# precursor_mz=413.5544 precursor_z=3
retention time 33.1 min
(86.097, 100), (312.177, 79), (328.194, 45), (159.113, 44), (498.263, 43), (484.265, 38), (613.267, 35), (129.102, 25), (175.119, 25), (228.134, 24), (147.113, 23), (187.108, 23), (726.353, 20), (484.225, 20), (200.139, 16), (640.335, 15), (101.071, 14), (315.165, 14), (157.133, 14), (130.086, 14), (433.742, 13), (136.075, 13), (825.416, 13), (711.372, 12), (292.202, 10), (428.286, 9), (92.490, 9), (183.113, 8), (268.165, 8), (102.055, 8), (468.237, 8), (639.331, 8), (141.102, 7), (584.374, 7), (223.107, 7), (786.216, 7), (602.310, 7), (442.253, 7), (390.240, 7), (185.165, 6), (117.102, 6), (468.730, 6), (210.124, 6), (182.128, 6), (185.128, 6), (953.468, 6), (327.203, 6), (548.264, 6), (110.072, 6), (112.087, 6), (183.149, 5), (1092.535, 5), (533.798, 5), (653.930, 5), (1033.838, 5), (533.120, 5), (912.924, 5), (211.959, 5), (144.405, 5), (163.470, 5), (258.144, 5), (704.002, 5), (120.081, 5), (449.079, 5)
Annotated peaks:
- 175.119: y1+ +R
- 312.177: y2+ +H
- 484.225: y4+ +GD
- 613.267: y5+ +E
- 726.353: y6+ +I
- 825.416: y7+ +V
- 953.468: y8+ +Q
- 187.108: b2+ +VS
- 468.237: y8-H2O++
- 468.730: y8-NH3++
- 268.165: b3-H2O+
- 159.113: a2+
- 200.139: int. VQ-CO
- 228.134: int. VQ
- 315.165: int. SVQ
- 327.203: int. VQV
- 86.097: immonium L/I
- 101.071: immonium Q
- 102.055: immonium E
- 110.072: immonium H
- 112.087: immonium R-NH3
Peptide: VSVQVIEGDHR 99%
Modifications: none
Chemical formula: C52H87N17O18
Error: -0.1 ppm
Matched intensity: 52%
Cleavages seen: 8 of 10
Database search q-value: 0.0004
From protein: Fatty acid synthase (FASN, A0A671VFH0)
Neutral mass: 1237.641 Da

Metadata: The sample under study is from Sparus aurata. The digesting enzyme was trypsin. Instrument for these spectra: Q Exactive.